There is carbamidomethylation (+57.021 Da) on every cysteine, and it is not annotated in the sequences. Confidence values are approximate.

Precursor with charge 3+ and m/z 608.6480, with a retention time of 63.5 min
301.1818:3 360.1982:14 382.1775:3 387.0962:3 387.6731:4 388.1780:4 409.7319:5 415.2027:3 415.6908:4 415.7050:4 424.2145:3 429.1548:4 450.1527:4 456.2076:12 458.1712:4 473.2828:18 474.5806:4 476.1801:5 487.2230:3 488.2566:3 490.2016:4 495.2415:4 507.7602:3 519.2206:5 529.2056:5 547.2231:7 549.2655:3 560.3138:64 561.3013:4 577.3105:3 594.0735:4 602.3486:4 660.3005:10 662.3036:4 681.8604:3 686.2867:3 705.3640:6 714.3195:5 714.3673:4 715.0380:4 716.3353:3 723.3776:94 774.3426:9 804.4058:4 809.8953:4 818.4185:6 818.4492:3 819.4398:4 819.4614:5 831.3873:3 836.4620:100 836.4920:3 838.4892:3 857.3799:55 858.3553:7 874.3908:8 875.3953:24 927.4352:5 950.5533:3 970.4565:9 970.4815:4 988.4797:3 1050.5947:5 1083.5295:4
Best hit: ATDCVINTILYSLANR (0.99)
Chemical formula: C78H130N22O26S
Monoisotopic mass: 1822.9247 Da
Intensity explained: 73%
Bonds covered: 9 of 15
Precursor neutral mass: 1822.922 Da
Order not shown by the fragments: A1-V5, A14-R16
Identified fragments: y7 836.46, y6 723.38, y5 560.31, b8-H2O 857.38, b8 875.40, y4 473.28, y3 360.20, b6 660.30, b9-H2O 970.46, b7 774.34, b5 547.22, b8-NH3 858.36, y6-H2O 705.36, b5-H2O 529.21, y7-H2O++ 409.73, int TDCV 476.18, a5 519.22, y9 1050.59, y7-NH3 819.44, b9 988.48, y7-H2O 818.45

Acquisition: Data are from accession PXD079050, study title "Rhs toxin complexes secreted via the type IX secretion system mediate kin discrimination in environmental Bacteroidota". Material from Chryseobacterium nematophagum was analysed. Proteins were proteolysed with trypsin. Instrument used: timsTOF HT.